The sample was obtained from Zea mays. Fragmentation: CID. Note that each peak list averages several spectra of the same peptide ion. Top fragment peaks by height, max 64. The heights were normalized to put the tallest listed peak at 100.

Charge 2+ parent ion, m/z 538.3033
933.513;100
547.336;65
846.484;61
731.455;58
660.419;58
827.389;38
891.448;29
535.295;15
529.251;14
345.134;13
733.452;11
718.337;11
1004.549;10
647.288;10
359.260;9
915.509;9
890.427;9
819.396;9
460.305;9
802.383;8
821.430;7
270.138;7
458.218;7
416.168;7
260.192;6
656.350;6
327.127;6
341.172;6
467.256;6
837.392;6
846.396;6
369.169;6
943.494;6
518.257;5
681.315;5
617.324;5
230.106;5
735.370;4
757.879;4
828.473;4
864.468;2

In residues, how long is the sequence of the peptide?
The peptide is 11 residues long.

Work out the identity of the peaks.
260.192 [y2 +LK], 359.260 [y3 +V], 460.305 [y4 +T], 547.336 [y5 +S], 660.419 [y6 +L], 731.455 [y7 +A], 846.484 [y8 +D], 933.513 [y9 +S], 467.256 [y9 2+], 1004.549 [y10 +A], 230.106 [b3 +AAS], 345.134 [b4 +D], 416.168 [b5 +A], 529.251 [b6 +L], 828.473 [y8-H2O], 915.509 [y9-H2O], 327.127 [b4-H2O]

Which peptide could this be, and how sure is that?
AASDALSTVLK
Certainty: 99%
Competing matches: none close

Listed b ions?
b3, b4, b5 and b6.

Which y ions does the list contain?
y2, y3, y4, y5, y6, y7, y8, y9 and y10.